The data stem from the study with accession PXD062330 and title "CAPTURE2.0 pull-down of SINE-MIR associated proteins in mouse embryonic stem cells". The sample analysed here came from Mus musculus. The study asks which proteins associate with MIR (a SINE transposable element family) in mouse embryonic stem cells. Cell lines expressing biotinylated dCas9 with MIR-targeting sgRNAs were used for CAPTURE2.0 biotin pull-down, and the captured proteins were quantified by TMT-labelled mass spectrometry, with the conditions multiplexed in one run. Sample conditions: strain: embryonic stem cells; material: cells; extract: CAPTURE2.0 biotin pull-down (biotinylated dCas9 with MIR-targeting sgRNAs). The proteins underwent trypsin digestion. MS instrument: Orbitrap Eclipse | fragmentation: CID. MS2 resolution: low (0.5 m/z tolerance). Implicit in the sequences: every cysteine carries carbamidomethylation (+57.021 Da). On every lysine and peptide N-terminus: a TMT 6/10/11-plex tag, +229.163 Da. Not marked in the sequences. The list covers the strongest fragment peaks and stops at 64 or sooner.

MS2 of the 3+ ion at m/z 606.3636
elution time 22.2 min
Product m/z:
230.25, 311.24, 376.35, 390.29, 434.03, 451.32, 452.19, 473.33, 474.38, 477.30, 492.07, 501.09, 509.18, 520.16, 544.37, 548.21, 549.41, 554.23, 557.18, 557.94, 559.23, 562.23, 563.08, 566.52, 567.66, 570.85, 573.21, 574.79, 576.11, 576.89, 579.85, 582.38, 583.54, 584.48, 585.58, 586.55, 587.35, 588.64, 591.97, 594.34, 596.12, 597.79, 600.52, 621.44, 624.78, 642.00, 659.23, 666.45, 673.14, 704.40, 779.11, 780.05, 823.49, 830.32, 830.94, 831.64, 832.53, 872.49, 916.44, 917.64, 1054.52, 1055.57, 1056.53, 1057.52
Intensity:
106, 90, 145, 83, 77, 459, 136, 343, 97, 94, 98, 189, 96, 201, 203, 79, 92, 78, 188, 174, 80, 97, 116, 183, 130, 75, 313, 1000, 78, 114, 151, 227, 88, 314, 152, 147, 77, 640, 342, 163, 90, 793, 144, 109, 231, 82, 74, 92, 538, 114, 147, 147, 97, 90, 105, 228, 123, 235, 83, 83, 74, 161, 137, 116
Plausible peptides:
1. KAAGDVSQEPK (low)
2. KAGDAESRAPK (low)
Measured neutral mass: 1816.069 Da
Matched peaks for the first candidate:
- y(1), 376.35
- b(5)++, 451.32
- y(2), 473.33
- y(2) 13C, 474.38
- b(6)++, 501.09
- b(7)++, 544.37
- precursor-H2O+++, 600.52
- b(9)++, 673.14
- y(6), 916.44